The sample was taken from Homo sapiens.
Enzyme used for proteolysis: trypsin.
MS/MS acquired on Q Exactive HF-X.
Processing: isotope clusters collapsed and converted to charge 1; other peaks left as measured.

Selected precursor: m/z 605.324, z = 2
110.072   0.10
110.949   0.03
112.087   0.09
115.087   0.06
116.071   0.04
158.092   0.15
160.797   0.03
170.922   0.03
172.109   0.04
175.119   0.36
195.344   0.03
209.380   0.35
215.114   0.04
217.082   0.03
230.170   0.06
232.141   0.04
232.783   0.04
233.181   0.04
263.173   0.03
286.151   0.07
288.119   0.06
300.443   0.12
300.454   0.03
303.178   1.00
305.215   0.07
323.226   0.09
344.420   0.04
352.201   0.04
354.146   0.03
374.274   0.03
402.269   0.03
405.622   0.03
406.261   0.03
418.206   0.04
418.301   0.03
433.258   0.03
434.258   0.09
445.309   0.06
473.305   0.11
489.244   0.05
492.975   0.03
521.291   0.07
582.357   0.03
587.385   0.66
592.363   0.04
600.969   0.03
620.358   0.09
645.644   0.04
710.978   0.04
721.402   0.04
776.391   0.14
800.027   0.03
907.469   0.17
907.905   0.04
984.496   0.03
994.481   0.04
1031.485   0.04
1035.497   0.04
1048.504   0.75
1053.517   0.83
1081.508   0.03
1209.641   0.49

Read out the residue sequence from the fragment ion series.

With a charge of 2+, the precursor at m/z 605.324 amounts to 1208.633 Da as a neutral molecule.

y ladder (C-terminus first), start = water + proton (19.018):
y1 175.119: +156.101 = R
y2 232.141: +57.022 = G
y3 303.178: +71.037 = A
y4 418.206: +115.028 = D
y5 489.244: +71.038 = A
y ion 776.391: +287.147 = possibly M + R
How far from the last y ion to MH+? 433.25 = E with the terminal +304.21

With a proton (1.007) as the starting point, the b ladder from the N-terminus reads:
b1 434.258: +433.251 = E with the terminal +304.21
b2 521.291: +87.033 = S
b3 620.358: +99.067 = V
b4 721.402: +101.044 = T
b ion 907.469: +186.067 = possibly W, or A + D, or E + G
Interval from the last b ion to the full peptide (MH+ less H2O): 284.16 = possibly Q + R

matched_peptide = (+304.21)-ESVTADAGR; calculated_mass = 1208.632 Da.

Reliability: secure
Fragment annotation:
- y(1), 175.119
- y(2), 232.141
- y(3), 303.178
- y(4), 418.206
- y(5), 489.244
- y(8), 776.391
- b(1), 434.258
- b(2), 521.291
- b(3), 620.358
- b(4), 721.402
- b(6), 907.469
- y(1)-NH3, 158.092
- y(2)-NH3, 215.114
- y(3)-NH3, 286.151
- a(1), 406.261
- a(3), 592.363
- precursor, 1209.641
- internal-TAD, 288.119
- imm R-NH3, 112.087
- intact tag, 305.215